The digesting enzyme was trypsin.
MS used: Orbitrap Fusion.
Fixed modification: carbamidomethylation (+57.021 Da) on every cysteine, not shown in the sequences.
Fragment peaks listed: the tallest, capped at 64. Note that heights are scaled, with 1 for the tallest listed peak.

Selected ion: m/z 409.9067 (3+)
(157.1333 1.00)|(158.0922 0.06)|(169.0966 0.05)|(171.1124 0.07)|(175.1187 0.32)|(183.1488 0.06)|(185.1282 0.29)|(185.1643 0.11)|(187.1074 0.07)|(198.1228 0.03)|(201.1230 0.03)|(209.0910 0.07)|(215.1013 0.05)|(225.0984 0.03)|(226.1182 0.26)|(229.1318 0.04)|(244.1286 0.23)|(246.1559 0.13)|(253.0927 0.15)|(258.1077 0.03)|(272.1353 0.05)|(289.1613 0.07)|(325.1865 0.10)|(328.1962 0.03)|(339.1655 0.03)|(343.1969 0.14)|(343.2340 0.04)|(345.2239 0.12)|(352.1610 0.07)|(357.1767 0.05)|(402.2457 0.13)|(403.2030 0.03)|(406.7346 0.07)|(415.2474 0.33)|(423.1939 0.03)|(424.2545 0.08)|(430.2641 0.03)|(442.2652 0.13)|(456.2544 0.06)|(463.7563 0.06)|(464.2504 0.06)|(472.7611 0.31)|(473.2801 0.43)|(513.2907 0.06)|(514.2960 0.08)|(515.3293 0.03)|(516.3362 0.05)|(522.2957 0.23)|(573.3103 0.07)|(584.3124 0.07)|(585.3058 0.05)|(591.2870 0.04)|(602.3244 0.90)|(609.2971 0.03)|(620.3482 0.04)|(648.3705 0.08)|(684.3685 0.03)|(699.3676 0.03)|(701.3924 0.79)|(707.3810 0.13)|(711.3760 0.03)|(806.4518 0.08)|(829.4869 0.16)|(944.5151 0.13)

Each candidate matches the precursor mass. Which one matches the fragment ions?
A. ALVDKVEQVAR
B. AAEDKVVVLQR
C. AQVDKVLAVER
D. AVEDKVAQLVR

Candidate A, ALVDKVEQVAR.

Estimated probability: 99%
Marked peaks: 157.1333 = a2 | 158.0922 = y1-NH3 | 171.1124 = internal-VA | 175.1187 = y1 | 185.1282 = b2 | 187.1074 = internal-VD-CO | 215.1013 = internal-VD | 229.1318 = y2-NH3 | 244.1286 = internal-DK | 246.1559 = y2 | 258.1077 = internal-EQ | 328.1962 = y3-NH3 | 339.1655 = internal-VEQ-H2O | 343.1969 = internal-VDK | 345.2239 = y3 | 357.1767 = internal-VEQ | 406.7346 = y7-NH3++ | 415.2474 = y7++ | 442.2652 = internal-VDKV | 456.2544 = y4-NH3 | 463.7563 = y8-H2O++ | 464.2504 = y8-NH3++ | 472.7611 = y8++ | 473.2801 = y4 | 513.2907 = y9-H2O++ | 522.2957 = y9++ | 584.3124 = y5-H2O | 602.3244 = y5 | 684.3685 = y6-NH3 | 701.3924 = y6 | 829.4869 = y7 | 944.5151 = y8